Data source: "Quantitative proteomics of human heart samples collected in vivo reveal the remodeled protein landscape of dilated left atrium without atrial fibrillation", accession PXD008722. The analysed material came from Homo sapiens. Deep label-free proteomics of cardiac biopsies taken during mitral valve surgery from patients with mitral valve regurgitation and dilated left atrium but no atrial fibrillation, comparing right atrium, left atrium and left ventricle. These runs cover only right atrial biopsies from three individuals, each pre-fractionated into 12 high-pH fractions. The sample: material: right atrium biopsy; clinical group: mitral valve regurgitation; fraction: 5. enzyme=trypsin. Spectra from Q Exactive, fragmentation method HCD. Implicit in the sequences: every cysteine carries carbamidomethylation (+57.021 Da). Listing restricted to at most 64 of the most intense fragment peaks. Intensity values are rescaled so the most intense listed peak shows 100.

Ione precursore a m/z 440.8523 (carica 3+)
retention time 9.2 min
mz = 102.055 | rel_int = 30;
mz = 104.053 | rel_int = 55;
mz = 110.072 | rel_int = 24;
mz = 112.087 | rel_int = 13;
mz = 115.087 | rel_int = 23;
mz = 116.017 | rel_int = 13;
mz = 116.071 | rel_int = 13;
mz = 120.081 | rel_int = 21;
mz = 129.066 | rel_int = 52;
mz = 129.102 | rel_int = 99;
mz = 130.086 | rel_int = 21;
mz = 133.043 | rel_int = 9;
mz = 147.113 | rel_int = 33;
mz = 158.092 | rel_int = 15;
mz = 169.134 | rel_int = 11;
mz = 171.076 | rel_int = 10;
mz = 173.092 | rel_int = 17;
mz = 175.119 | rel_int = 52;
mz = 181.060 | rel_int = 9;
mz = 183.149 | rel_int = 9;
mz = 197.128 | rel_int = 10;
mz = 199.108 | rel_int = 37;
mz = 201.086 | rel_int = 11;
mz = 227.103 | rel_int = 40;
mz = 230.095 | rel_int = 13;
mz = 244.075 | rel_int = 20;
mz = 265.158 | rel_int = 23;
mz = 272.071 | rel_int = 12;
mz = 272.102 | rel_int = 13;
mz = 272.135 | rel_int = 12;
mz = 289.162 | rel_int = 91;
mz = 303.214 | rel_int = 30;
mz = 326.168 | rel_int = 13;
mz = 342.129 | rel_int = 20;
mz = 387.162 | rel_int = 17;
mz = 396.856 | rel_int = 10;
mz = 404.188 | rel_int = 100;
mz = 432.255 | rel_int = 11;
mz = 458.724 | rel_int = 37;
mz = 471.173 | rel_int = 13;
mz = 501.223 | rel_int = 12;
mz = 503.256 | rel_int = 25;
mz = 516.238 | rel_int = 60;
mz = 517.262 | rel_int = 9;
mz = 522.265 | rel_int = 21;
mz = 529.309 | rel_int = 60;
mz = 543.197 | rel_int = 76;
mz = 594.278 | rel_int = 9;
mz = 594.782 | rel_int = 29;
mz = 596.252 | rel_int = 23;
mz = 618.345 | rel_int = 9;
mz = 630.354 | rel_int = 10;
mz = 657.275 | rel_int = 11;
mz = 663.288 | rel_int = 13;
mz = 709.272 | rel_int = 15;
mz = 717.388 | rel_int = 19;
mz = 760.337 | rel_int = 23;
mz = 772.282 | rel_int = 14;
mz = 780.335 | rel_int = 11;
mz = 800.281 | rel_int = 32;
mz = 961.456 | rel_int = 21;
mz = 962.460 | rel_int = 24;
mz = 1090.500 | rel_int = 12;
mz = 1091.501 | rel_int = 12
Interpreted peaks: 175.119: y1 +R, 289.162: y3 +GG, 404.188: y4 +N(deam), 503.256: y5 +V, 663.288: y6 +C, 760.337: y7 +P, 458.724: y8²⁺ +R, 516.238: y9²⁺ +D, 596.252: y10²⁺ +C, 158.092: y1-NH3, 272.135: y3-NH3, 387.162: y4-NH3, 272.071: b2-H2O, 543.197: b4-H2O, 272.102: b4-H2O²⁺, 800.281: b6-H2O, 102.055: a1, 112.087: imm R-NH3, 133.043: imm C(cam)
Proposed peptide: ECDRPCVN(deam)GGR
Probability: 99%
Modifications: deamidation on N8; Chemical formula: C49H81N19O20S2; Theoretical neutral mass: 1319.5347 Da; Bonds covered: 9 of 10; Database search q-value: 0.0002; Stretches of unproven order: none